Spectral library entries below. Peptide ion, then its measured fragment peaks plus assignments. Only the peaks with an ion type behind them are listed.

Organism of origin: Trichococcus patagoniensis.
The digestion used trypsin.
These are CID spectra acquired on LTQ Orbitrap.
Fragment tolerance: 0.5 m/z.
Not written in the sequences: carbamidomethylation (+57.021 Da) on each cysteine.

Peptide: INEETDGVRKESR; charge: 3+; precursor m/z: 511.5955
262.3 10% y2
416.2 19% y7^2+
430.1 11% b8^2+ or y11-H2O^3+
474.1 27% y8^2+ or y12^3+
502.3 23% y4-NH3
524.4 21% y9^2+
579.8 11% y10-H2O^2+
589.0 49% y10^2+
636.6 10% b11^2+
644.3 23% y11-H2O^2+
653.3 100% y11^2+
710.6 94% y12^2+
831.6 2% y7
Certainty: 99%

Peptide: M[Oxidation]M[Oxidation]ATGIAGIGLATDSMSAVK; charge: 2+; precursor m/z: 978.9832
609.1 5% a6
619.1 7% b6-H2O
622.3 7% y6
637.2 11% b6
680.1 7% a7
689.9 13% b7-H2O
708.1 14% b7
765.2 5% b8
796.0 20% y17^2+
838.2 20% y8
850.3 5% a9
860.1 22% b9-H2O
878.0 43% b9
909.3 26% y9
917.2 5% b10-H2O
935.4 8% b10
1022.2 19% y10
1030.1 7% b11-H2O
1061.2 7% y11-H2O
1079.3 100% y11
1119.4 12% b12
1192.3 12% y12
1220.4 4% b13
1249.4 76% y13
1320.6 69% y14
1433.5 6% y15
1490.4 24% y16
1591.5 17% y17
1662.4 9% y18
Certainty: 99%

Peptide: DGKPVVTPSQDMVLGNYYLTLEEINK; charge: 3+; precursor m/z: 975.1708
631.9 29% y5
697.0 60% b7
901.2 61% b17^2+
1022.2 77% y17^2+
1039.4 29% b19^2+
1122.4 90% y9
1146.4 55% b21^2+
1164.8 65% y20^2+
1211.0 34% b22^2+
1275.8 19% b23^2+
1332.1 30% b24^2+
1382.5 21% y11-NH3
1389.1 100% b25^2+
1399.4 50% y11
1467.5 42% b14
1569.5 40% y13
Certainty: 99%

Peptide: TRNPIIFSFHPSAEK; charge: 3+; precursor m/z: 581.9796
258.2 8% b2
291.7 6% b5^2+
334.9 10% y6^2+
347.2 12% y3
372.1 49% b3
456.2 40% b8-H2O^2+
525.4 25% y9^2+
531.3 96% y5
532.4 9% y5 iso1
607.6 43% b10^2+
638.8 12% y11^2+
651.3 10% y6-NH3
695.3 44% b6
696.5 7% b6 iso1
799.5 100% b14^2+
815.5 13% y7
842.2 13% b7
902.5 45% y8
903.4 14% y8 iso1
1076.5 56% b9
1162.5 7% y10
Certainty: 99%

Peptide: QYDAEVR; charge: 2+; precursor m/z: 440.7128
175.2 4% y1
274.2 17% y2
390.1 5% b3-NH3
403.2 10% y3
431.7 100% precursor-H2O^2+
474.3 4% y4
589.5 16% y5
Certainty: 99%